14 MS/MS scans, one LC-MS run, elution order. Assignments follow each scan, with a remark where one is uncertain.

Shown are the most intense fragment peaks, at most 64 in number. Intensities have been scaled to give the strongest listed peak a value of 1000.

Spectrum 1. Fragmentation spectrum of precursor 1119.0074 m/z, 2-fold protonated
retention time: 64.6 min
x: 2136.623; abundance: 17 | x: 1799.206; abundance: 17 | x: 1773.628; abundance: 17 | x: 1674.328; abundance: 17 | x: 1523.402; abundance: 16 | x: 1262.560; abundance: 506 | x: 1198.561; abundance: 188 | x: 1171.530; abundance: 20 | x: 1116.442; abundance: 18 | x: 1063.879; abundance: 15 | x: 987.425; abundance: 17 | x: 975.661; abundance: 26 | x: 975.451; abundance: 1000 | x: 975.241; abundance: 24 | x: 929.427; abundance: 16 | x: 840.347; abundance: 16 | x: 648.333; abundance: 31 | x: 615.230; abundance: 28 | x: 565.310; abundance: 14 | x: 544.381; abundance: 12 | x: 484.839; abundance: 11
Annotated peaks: no ion series assigned
Possible sequences: unidentified

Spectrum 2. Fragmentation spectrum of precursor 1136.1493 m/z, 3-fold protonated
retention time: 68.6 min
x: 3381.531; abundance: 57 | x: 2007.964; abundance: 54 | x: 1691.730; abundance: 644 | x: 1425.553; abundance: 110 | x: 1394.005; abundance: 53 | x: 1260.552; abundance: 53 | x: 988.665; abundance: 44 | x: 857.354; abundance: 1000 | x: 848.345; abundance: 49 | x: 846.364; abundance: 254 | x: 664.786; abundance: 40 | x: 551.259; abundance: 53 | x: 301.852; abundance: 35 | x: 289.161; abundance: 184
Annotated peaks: no ion series assigned
Possible sequences: no peptide assigned

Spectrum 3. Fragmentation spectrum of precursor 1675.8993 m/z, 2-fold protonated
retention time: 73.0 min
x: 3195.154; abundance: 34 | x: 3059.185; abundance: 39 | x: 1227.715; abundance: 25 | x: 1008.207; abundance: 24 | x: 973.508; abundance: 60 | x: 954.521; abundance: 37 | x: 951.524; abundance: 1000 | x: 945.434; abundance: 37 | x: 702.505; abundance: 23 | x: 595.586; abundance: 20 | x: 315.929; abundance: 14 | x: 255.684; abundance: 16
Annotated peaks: y9 at 951.524
Possible sequences:
1) DLLERFRTTM[Oxidation]LQDSIHVVINGFFPGISVK picked at isotope +2 - 30%
2) DLLERFRTTM[Oxidation]LQDSIHVVIN[Deamidated]GFFPGISVK picked at isotope +1 - 25%
Either deamidation, or the instrument picked a heavier isotope.

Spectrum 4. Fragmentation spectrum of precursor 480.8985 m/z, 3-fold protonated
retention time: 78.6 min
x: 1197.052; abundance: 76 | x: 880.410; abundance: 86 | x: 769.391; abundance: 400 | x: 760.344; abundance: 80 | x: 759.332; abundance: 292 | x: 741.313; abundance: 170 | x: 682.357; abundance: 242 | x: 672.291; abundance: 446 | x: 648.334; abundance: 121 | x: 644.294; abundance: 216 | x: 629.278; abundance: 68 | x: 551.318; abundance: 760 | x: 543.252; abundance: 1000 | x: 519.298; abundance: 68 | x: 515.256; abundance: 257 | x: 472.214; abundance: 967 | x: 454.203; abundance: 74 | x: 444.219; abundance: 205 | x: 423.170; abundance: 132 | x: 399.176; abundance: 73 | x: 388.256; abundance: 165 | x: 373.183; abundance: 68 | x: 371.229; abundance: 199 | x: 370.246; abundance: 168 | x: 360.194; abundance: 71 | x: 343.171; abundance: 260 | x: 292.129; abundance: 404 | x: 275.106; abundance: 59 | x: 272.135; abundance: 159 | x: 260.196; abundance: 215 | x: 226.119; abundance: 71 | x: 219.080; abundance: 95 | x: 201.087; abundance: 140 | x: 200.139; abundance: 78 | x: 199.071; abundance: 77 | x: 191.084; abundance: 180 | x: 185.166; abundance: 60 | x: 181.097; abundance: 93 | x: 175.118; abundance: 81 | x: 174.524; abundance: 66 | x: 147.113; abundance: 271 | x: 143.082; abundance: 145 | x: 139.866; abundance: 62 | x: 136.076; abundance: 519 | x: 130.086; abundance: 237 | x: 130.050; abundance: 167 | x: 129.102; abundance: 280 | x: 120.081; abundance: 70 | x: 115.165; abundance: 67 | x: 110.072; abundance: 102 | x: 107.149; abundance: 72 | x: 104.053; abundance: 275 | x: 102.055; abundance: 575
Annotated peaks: y1 +K at 147.113; y2 +I at 260.196; y3 +Q at 388.256; y4 +Y at 551.318; y5 +M at 682.357; y6 +S at 769.391; b2 +[Formyl]-SR at 272.135; b3 +A at 343.171; b4 +E at 472.214; b5 +A at 543.252; b6 +E at 672.291; b7 +S at 759.332; y1-H2O at 129.102; y1-NH3 at 130.086; y3-H2O at 370.246; y3-NH3 at 371.229; b4-H2O at 454.203; b7-H2O at 741.313; a4 at 444.219; a5 at 515.256; a6 at 644.294; internal SM-CO at 191.084; internal AE at 201.087; internal SM at 219.080; internal YQ at 292.129; internal MYQ at 423.170; imm(E) at 102.055; imm(M) at 104.053; imm(Y) at 136.076
Possible sequences:
1) [Formyl]-SRAEAESMYQIK - 85%
2) S[Formyl]RAEAESMYQIK - 5%
Same sequence; the site is what is uncertain.
Intensity explained: 82%; Bond coverage: 10 of 11

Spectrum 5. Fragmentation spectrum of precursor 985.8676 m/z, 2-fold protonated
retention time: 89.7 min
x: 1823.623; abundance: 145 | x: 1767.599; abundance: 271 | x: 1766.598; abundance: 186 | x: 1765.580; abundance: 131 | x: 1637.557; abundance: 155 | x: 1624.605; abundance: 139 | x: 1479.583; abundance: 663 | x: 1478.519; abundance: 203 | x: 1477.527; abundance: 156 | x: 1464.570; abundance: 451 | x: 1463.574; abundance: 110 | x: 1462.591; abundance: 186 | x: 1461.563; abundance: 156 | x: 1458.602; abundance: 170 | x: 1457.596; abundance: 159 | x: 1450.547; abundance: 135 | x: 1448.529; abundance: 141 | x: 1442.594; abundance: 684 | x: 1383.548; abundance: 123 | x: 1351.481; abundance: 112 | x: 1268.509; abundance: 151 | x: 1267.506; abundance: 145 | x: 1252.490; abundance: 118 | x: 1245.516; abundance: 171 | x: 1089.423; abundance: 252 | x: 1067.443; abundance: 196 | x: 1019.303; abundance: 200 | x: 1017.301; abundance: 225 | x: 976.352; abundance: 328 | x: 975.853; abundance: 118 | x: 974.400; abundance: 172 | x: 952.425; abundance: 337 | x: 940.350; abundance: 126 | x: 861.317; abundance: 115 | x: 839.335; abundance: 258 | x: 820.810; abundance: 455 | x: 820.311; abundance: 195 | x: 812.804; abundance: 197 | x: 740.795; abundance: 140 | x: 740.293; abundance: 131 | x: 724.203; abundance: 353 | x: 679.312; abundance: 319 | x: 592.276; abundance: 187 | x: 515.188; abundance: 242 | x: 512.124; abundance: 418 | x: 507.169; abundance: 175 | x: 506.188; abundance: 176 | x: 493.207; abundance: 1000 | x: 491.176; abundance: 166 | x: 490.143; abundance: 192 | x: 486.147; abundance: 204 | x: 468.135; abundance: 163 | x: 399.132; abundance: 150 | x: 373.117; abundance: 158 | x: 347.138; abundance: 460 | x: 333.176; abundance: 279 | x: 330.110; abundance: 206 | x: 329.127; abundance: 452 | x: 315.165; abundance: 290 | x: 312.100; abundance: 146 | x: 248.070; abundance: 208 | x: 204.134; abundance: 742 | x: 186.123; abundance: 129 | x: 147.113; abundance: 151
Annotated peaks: y1 +K at 147.113; y2 +G at 204.134; y3 +E at 333.176; y4 +C[Carbamidomethyl] at 493.207; y5 +V at 592.276; y6 +S at 679.312; y7 +C[Carbamidomethyl] at 839.335; y8 +L at 952.425; y9 +D[Cation:Na] at 1089.423; y10 +Y at 1252.490; y12 +PD at 1464.570; y13 +C[Carbamidomethyl] at 1624.605; y13 2+ at 812.804; b2 +C[Carbamidomethyl]S at 248.070; b3 +V at 347.138; b4 +C[Carbamidomethyl] at 507.169; b12 at 1478.519; b14 +C[Carbamidomethyl]E at 1767.599; y2-H2O at 186.123; y3-H2O at 315.165; b3-H2O at 329.127; a12 at 1450.547; internal C[Carbamidomethyl]PD at 373.117
Possible sequences:
1) C[Carbamidomethyl]SVC[Carbamidomethyl]PDYDLC[Carbamidomethyl]SVC[Carbamidomethyl]EGK plus a sodium ion in place of a proton (+21.982 Da), site not determined - 90%

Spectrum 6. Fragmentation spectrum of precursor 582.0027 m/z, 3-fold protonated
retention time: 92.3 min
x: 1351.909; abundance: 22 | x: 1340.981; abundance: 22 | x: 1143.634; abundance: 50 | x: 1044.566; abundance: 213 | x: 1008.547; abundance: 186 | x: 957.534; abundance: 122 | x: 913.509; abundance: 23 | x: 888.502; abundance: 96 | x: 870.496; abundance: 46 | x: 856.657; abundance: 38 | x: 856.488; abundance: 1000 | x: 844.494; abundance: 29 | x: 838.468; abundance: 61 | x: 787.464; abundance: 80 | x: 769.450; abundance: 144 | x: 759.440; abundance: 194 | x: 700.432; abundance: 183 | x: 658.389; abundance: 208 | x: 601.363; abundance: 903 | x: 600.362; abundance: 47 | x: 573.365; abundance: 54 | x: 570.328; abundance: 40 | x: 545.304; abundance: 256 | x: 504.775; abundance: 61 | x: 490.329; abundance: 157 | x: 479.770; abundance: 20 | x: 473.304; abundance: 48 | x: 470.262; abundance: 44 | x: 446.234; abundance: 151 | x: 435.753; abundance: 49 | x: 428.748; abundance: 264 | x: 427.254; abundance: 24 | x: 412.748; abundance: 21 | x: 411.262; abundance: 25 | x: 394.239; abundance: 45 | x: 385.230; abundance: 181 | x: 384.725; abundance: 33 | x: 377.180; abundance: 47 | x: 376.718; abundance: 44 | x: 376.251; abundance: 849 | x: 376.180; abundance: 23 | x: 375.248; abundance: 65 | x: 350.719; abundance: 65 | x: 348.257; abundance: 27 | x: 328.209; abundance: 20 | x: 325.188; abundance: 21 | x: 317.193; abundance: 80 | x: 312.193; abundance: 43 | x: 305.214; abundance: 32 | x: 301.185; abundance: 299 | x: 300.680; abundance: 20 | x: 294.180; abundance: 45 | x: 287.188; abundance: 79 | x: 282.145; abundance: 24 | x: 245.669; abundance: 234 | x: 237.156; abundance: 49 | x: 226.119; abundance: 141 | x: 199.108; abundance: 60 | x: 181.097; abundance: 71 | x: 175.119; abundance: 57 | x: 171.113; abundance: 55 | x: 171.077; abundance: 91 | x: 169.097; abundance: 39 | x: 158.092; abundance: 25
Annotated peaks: no ion series assigned
Possible sequences: unassigned

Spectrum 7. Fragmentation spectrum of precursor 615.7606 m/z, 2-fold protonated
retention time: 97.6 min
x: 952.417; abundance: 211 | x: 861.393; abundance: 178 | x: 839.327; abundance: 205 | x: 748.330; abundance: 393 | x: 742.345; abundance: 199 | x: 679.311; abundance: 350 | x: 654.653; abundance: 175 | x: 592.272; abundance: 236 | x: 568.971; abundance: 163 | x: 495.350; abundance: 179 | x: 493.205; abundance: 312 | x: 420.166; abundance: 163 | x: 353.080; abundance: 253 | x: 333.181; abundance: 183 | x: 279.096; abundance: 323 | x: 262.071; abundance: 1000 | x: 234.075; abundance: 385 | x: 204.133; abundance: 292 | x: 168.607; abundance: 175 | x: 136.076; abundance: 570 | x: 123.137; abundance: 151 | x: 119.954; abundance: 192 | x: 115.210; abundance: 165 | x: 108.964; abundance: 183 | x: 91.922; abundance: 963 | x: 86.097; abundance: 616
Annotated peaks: y2 +GK at 204.133; y4 +C[Carbamidomethyl]E at 493.205; y5 +V at 592.272; y6 +S at 679.311; y7 +C[Carbamidomethyl] at 839.327; y7 2+ at 420.166; y8 +L at 952.417; b2 +YD at 279.096; imm(L/I) at 86.097; imm(Y) at 136.076
Possible sequences:
1) YDLC[Carbamidomethyl]SVC[Carbamidomethyl]EGK - 99%
Intensity explained: 40%; Bond coverage: 6 of 9

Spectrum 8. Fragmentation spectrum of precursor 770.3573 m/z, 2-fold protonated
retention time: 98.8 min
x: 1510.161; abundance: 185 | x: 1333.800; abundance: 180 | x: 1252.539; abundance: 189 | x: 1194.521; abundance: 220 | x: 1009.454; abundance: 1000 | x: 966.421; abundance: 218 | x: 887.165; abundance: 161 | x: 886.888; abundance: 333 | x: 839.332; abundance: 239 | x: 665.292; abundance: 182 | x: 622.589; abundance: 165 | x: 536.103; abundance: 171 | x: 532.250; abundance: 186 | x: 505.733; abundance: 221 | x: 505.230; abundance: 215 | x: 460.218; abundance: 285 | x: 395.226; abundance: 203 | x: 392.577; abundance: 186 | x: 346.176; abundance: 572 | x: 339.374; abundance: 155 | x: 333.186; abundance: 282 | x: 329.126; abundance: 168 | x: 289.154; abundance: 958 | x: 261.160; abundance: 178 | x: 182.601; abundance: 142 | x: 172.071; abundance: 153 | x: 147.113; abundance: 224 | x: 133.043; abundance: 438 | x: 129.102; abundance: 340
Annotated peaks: y1 +K at 147.113; y3 +TF at 395.226; y8 at 1009.454; y8 2+ at 505.230; b2 +[Formyl]-FL at 289.154; b3 +G at 346.176; b4 +N at 460.218; y1-H2O at 129.102; a2 at 261.160; internal GN at 172.071; internal APC[Carbamidomethyl] at 329.126; imm(C(cam)) at 133.043; y8 2+ 13C at 505.733
Possible sequences:
1) [Formyl]-FLGNAPC[Carbamidomethyl]GHYTFK - 85%
Intensity explained: 61%; Bond coverage: 6 of 12

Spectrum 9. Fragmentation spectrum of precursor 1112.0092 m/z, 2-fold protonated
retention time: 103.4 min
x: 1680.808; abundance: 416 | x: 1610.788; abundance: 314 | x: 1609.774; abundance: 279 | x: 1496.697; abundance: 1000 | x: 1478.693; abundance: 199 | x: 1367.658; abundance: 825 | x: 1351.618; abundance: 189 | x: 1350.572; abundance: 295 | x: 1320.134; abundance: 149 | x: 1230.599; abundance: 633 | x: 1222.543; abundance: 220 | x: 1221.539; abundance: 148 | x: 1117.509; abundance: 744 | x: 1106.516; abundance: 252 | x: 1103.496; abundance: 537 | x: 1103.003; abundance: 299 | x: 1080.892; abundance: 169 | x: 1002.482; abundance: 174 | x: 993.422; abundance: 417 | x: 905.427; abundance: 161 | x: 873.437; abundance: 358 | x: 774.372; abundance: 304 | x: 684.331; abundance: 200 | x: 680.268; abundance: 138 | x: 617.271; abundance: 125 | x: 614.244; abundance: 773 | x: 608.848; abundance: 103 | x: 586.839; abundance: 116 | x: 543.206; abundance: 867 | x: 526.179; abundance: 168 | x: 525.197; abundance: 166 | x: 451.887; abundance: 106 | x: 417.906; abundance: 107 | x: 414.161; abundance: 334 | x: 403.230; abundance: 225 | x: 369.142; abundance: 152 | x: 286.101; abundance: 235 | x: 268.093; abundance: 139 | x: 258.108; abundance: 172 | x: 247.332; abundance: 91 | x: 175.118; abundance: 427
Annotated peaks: y1 +R at 175.118; y3 +ID at 403.230; y6 +QNE at 774.372; y7 +V at 873.437; y8 +E at 1002.482; y9 +D at 1117.509; y10 +I at 1230.599; y11 +H at 1367.658; y11 2+ at 684.331; y12 +E at 1496.697; y13 +I at 1609.774; y14 +A at 1680.808; y15 2+ +E at 905.427; b2 +[Formyl]-EQ at 286.101; b3 +Q at 414.161; b4 +E at 543.206; b5 +A at 614.244; b8 +IEH at 993.422; b9 +I at 1106.516; b10 +D at 1221.539; b11 +E at 1350.572; y12-H2O at 1478.693; b2-H2O at 268.093; b4-H2O at 525.197; b4-NH3 at 526.179; a2 at 258.108; precursor-H2O 2+ at 1103.003; precursor-NH3 2+ at 1103.496; b10 13C at 1222.543; y13 13C at 1610.788
Possible sequences:
1) [Formyl]-EQQEAIEHIDEVQNEIDR - 85%
Intensity explained: 89%; Bond coverage: 13 of 17

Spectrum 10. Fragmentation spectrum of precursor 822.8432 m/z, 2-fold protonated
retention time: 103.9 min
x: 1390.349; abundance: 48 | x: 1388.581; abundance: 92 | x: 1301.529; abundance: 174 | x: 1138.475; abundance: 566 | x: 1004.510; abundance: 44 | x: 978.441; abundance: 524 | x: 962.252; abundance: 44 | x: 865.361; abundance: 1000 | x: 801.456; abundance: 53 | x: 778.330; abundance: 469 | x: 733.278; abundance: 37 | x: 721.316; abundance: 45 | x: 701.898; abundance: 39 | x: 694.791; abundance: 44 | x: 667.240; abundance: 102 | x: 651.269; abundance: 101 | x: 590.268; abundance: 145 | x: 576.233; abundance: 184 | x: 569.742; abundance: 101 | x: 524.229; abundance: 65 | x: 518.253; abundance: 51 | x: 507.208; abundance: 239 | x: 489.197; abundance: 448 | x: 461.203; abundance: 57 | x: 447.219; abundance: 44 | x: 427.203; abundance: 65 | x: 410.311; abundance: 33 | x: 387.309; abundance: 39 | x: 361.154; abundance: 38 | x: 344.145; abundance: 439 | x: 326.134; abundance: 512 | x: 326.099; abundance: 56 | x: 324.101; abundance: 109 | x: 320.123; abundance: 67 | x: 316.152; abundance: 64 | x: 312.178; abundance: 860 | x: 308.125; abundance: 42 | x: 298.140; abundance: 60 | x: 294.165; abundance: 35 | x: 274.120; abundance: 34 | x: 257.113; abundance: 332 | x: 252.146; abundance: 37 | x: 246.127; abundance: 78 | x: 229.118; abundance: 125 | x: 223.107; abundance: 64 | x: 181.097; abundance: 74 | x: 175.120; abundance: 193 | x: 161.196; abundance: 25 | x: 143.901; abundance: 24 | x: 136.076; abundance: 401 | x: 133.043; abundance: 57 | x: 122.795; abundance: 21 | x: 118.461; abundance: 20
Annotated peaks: y1 +R at 175.120; y2 +H at 312.178; y3 +D at 427.203; y4 +Y at 590.268; y5 +M at 721.316; y6 +G at 778.330; y7 +S at 865.361; y8 +L at 978.441; y9 +C[Carbamidomethyl] at 1138.475; y9 2+ at 569.742; y10 +Y at 1301.529; y10 2+ at 651.269; y11 +S at 1388.581; y11 2+ at 694.791; b2 +[Formyl]-DL at 257.113; b3 +S at 344.145; b4 +Y at 507.208; b5 +C[Carbamidomethyl] at 667.240; y2-H2O at 294.165; b3-H2O at 326.134; b4-H2O at 489.197; a2 at 229.118; a3 at 316.152; internal C[Carbamidomethyl]L-CO at 246.127; internal C[Carbamidomethyl]L at 274.120; internal YC[Carbamidomethyl] at 324.101; internal C[Carbamidomethyl]LS at 361.154; imm(C(cam)) at 133.043; imm(Y) at 136.076
Possible sequences:
1) [Formyl]-DLSYC[Carbamidomethyl]LSGMYDHR - 90%
Intensity explained: 86%; Bond coverage: 11 of 12

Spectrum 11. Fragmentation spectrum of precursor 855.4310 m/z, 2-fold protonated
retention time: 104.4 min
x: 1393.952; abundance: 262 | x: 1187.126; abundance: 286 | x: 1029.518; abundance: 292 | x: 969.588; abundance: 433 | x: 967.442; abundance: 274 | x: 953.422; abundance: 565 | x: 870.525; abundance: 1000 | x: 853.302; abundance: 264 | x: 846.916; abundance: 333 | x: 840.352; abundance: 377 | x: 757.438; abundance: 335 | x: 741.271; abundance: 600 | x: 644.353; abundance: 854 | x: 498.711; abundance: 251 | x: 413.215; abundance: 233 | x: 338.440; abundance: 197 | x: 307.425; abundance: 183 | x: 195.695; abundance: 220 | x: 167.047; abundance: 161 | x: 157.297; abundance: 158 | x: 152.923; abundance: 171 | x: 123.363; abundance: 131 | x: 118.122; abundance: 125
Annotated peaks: y5 at 644.353; y6 +I at 757.438; y7 +I at 870.525; y8 +V at 969.588; b6 at 741.271; b7 +V at 840.352; b8 +I at 953.422; precursor-NH3 2+ at 846.916
Possible sequences:
1) [Formyl]-TEDTEHVIIPVC[Carbamidomethyl]LR - 35%

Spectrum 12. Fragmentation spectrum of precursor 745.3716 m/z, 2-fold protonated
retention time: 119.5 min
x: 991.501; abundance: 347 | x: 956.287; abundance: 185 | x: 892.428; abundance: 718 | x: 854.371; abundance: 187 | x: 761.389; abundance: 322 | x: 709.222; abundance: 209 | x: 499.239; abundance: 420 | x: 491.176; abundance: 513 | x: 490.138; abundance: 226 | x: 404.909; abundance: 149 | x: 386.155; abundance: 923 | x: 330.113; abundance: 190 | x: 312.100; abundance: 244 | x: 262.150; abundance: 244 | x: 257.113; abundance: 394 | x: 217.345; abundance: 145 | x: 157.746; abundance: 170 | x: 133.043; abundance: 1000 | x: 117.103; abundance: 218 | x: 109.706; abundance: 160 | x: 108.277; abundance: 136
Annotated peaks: y2 +SR at 262.150; y7 at 761.389; y8 +M at 892.428; y9 +V at 991.501; b2 +[Formyl]-DI at 257.113; b3 +E at 386.155; b4 +L at 499.239
Possible sequences:
1) [Formyl]-DIELVMSQANVSR - 85%
Intensity explained: 47%; Bond coverage: 6 of 12

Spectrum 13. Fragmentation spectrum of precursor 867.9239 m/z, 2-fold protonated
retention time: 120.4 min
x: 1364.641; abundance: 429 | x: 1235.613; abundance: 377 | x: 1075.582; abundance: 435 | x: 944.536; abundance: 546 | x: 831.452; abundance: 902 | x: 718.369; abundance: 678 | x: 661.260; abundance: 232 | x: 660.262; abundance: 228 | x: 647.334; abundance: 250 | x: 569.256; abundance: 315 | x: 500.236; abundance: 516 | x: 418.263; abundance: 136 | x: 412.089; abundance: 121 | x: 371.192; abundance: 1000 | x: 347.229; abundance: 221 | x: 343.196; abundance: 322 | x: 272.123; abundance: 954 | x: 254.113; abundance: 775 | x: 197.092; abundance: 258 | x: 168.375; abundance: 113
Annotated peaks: y3 +TVK at 347.229; y4 +A at 418.263; y6 +ND at 647.334; y7 +A at 718.369; y8 +I at 831.452; y9 +I at 944.536; y10 +M at 1075.582; y11 +C[Carbamidomethyl] at 1235.613; y12 +E at 1364.641; b3 +[Formyl]-VSG at 272.123; b4 +V at 371.192; b5 +E at 500.236; b6 +C[Carbamidomethyl] at 660.262; b2-H2O at 197.092; b3-H2O at 254.113; a4 at 343.196
Possible sequences:
1) [Formyl]-VSGVEC[Carbamidomethyl]MIIANDATVK - 90%
Intensity explained: 91%; Bond coverage: 10 of 15

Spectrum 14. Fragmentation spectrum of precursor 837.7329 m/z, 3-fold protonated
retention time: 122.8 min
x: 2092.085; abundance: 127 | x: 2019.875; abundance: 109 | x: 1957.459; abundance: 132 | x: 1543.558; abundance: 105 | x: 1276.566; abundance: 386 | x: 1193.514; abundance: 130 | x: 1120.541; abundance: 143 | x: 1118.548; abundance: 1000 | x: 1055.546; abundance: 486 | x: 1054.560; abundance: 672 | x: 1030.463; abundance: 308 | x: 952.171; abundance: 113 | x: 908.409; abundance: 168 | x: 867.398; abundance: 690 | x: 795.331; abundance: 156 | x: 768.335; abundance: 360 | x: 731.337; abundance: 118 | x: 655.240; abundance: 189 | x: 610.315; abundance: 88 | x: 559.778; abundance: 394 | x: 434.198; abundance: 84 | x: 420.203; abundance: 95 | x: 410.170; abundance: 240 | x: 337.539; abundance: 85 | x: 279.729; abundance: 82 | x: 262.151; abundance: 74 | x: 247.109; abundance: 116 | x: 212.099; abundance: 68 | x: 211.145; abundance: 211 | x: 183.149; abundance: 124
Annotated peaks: y2 +SR at 262.151; y6 at 795.331; y7 +I at 908.409; y9 +PL at 1118.548; y9 2+ at 559.778; b5 at 655.240; b6 +L at 768.335; b7 +V at 867.398; b7 2+ at 434.198; b8 +Y at 1030.463; b9 +Y at 1193.514; b10-H2O at 1276.566; internal PL-CO at 183.149; internal PL at 211.145
Possible sequences:
1) HGW[Oxidation]EELVYYTVPLIQEM[Oxidation]ESR - 30%
2) H[Oxidation]GWEELVYYTVPLIQEM[Oxidation]ESR - 5%
Same sequence; the site is what is uncertain.

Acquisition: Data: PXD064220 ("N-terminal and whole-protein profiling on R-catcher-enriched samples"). The sample is from Homo sapiens. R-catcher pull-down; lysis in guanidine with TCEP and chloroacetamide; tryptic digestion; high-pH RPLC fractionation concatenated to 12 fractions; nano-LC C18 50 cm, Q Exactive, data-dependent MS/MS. Sample conditions: material: cell line lysate, R-catcher-enriched proteins; treatment: R-catcher pull-down (N-terminal arginylation binder); extract: whole-protein tryptic digest, high-pH RPLC fractionated; fraction: high-pH fraction 04. Digestion of the proteins employed trypsin. Measured on Q Exactive (HCD).